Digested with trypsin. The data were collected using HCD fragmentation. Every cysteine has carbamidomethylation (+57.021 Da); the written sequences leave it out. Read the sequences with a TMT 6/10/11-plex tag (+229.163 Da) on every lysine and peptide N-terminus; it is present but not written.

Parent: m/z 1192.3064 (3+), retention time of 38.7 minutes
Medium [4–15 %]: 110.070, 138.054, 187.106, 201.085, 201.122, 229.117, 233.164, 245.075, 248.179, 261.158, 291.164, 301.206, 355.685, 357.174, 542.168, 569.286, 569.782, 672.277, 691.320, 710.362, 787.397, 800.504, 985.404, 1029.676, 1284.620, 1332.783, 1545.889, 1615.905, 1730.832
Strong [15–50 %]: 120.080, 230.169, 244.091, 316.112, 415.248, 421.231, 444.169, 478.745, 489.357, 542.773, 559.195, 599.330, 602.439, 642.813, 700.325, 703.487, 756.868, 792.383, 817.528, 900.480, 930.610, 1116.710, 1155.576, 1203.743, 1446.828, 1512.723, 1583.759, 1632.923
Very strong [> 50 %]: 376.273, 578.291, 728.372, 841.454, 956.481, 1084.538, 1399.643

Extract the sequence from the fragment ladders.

The precursor ion at m/z 1192.3064 carries charge 3+, so its neutral mass is 3573.897 Da.

Starting from water plus a proton (19.018), the y series reads from the C-terminus:
y1 376.273: +357.255 = K(+229.16)
y2 489.357: +113.084 = L/I
y3 602.439: +113.082 = L/I
y4 703.487: +101.048 = T
y5 817.528: +114.041 = N
y6 930.610: +113.082 = L/I
y7 1029.676: +99.066 = V
y8 1116.710: +87.034 = S
y9 1203.743: +87.033 = S
y10 1332.783: +129.040 = E
y11 1446.828: +114.045 = N
y12 1545.889: +99.061 = V
y13 1632.923: +87.034 = S
Beyond the last y ion, up to the whole peptide (MH+): 1941.98 = a gap (residues unknown)

In the b series, reading runs from the N-terminus and begins at a proton (1.007):
b1 301.206: +300.199 = A with the terminal +229.16
b2 415.248: +114.042 = N
b4 599.330: +184.082 = possibly P + S
b5 728.372: +129.042 = E
b6 841.454: +113.082 = L/I
b7 956.481: +115.027 = D
b8 1084.538: +128.057 = Q
b9 1155.576: +71.038 = A
b10 1284.620: +129.044 = E
b11 1399.643: +115.023 = D
b12 1512.723: +113.080 = L/I
b13 1583.759: +71.036 = A
b14 1730.832: +147.073 = F

Across the two ladders, b 1730.832 to the complement of y 1632.923: 212.16 = possibly L/I + V

So far the sequence reads AN[gap 184.082]ELDQAEDLAF[gap 212.16]SVNESSVLNTLLK, with masses in place of the unread parts. Leu and Ile weigh the same, so both are written L.

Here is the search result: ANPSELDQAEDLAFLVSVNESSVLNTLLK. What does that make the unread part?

PS accounts for the 184.082 gap (calc. 184.085).
LV accounts for the 212.16 gap (calc. 212.152).
Whole peptide: calculated 3573.918 Da, measured 3573.897.

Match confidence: 99%
Peak annotations: 728.372 = b5, 376.273 = y1, 841.454 = b6, 956.481 = b7, 1399.643 = b11, 1084.538 = b8, 489.357 = y2, 930.610 = y6, 415.248 = b2, 817.528 = y5, 230.169 = intact tag, 244.091 = int. DQ, 602.439 = y3, 703.487 = y4, 1583.759 = b13, 1155.576 = b9, 599.330 = b4, 1203.743 = y9, 120.080 = F immonium, 1446.828 = y11, 316.112 = int. AED, 1632.923 = y13, 1512.723 = b12, 444.169 = int. DQAE, 1116.710 = y8, 1029.676 = y7, 1284.620 = b10, 229.117 = int. LD, 357.174 = int. LDQ, 1332.783 = y10, 1730.832 = b14, 233.164 = int. FL-CO, 301.206 = b1, 1545.889 = y12, 201.085 = int. AE, 187.106 = int. VS, 800.504 = y5-NH3, 1615.905 = y13-NH3, 245.075 = int. ED, 261.158 = int. FL, 201.122 = int. LD-CO, 710.362 = b5-H2O